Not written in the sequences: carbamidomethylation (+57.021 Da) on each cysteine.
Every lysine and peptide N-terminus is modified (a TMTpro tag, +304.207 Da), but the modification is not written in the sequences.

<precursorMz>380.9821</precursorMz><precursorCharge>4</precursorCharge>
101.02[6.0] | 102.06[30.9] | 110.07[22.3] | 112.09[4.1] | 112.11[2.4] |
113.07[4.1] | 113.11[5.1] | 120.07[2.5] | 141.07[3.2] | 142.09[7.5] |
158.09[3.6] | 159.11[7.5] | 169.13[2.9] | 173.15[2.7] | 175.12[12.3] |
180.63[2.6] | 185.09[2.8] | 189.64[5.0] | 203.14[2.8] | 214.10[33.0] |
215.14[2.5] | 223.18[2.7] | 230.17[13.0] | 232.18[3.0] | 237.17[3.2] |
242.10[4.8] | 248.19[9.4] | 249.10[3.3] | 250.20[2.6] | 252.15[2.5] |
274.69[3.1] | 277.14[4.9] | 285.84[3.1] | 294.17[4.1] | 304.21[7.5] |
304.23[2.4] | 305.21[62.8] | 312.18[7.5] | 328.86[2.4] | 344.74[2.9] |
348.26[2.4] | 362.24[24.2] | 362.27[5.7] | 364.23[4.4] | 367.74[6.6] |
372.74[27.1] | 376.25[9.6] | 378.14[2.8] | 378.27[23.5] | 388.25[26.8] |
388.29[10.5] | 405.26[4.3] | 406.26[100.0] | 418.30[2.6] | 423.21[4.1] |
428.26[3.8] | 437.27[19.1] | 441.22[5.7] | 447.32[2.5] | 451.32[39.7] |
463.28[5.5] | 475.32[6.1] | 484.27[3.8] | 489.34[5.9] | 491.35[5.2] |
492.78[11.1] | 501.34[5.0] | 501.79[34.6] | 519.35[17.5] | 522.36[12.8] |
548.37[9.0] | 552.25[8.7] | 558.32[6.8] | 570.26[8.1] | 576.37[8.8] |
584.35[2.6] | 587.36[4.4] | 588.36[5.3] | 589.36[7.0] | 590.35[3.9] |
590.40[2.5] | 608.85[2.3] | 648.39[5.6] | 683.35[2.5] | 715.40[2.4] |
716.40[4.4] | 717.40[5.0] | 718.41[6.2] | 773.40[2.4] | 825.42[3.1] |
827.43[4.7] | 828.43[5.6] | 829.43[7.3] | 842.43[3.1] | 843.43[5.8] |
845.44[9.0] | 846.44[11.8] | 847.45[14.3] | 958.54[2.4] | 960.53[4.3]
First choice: TLEEHRK (99%)
PTMs: only the fixed ones; Molecular formula: C54[13C]14H115N15[15N]4O19; Error: +1.7 ppm; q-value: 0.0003; Neutral mass: 1519.899 Da; Residues the ladder does not order: none
Assigned peaks:
102.06 → E immonium
110.07 → H immonium
112.09 → R-17 immonium
203.14 → y2(3+)
304.21 → y2(2+)
305.21 → intact tag
364.23 → y3-17(2+)
372.74 → y3(2+)
378.27 → a1
406.26 → b1
423.21 → int(EHR)
428.26 → y4-18(2+)
437.27 → y4(2+)
451.32 → y1
491.35 → a2
492.78 → y5-18(2+)
501.34 → b2-18
501.79 → y5(2+)
519.35 → b2
552.25 → int(EEHR)
558.32 → y6(2+)
590.40 → y2-17
648.39 → b3

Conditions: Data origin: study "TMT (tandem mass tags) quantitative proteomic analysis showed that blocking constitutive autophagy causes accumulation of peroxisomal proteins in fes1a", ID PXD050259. The sample was sourced from Arabidopsis thaliana. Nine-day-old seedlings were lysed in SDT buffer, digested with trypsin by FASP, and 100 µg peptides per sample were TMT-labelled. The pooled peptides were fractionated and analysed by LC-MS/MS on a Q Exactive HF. Conditions of this sample: material: seedlings; medium: MS solid medium. The proteins were cleaved with trypsin. Spectra were recorded on Q Exactive HF using HCD fragmentation.